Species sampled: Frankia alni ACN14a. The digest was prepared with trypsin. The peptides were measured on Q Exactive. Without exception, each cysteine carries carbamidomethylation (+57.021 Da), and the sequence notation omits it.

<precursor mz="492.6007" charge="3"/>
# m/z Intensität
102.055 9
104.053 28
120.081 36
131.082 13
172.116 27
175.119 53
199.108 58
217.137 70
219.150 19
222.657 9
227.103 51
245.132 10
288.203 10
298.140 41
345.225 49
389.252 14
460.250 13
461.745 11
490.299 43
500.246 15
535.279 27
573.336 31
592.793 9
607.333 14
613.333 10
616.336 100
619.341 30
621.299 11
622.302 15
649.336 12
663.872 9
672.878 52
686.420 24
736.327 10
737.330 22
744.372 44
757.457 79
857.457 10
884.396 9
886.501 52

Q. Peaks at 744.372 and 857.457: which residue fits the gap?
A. The observed gap, 113.085, agrees with the residue mass of leucine or isoleucine (L/I), 113.084.

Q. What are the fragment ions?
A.
- y_1, 175.119
- y_2, 288.203
- y_3, 389.252
- y_4, 490.299
- y_5, 619.341
- y_10^2+, 616.336
- y_11^2+, 672.878
- b_2, 245.132
- b_6, 744.372
- b_7, 857.457
- y_10-H2O^2+, 607.333
- y_11-H2O^2+, 663.872
- a_2, 217.137
- internal-LRDD, 500.246
- immonium E, 102.055
- immonium M, 104.053

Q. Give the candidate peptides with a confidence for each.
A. {"MILRDDIETTLR": "99%"}

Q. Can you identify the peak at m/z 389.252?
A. The peak at m/z 389.252 comes from y_3, that is, the last 3 residues (TLR), charge 1+.

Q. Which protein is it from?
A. DUF1704 domain-containing protein (FRAAL5442, Q0REN3), residues 1 to 12.

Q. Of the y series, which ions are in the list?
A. y1, y2, y3, y4, y5, y10 and y11.